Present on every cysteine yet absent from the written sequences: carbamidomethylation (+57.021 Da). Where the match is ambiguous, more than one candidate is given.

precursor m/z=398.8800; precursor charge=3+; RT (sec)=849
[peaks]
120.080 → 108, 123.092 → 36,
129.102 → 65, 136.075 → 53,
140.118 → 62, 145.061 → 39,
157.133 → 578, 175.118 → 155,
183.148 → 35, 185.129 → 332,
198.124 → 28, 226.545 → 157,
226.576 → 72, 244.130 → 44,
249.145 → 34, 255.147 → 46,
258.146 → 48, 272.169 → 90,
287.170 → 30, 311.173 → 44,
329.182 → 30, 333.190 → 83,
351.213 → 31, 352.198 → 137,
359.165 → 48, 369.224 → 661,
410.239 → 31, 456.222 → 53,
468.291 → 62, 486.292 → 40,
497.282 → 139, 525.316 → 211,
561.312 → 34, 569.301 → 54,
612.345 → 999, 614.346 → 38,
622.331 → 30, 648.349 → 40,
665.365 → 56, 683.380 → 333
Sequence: SRDPLEPQPR
Confidence in the match: 0.75
Alternatives: SRDPLEQPPR (0.15)
These differ by one swap of neighbours.
Identified fragments (top candidate):
ion	m/z
y1	175.118
y4++	249.145
y2-NH3	255.147
y2	272.169
b3	359.165
b4	456.222
y4	497.282
b5	569.301

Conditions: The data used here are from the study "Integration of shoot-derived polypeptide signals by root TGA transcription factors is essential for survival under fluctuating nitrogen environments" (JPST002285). Source organism: Arabidopsis thaliana. The protease here was trypsin. The instrument in this experiment was Orbitrap Exploris 480; ions were fragmented by HCD.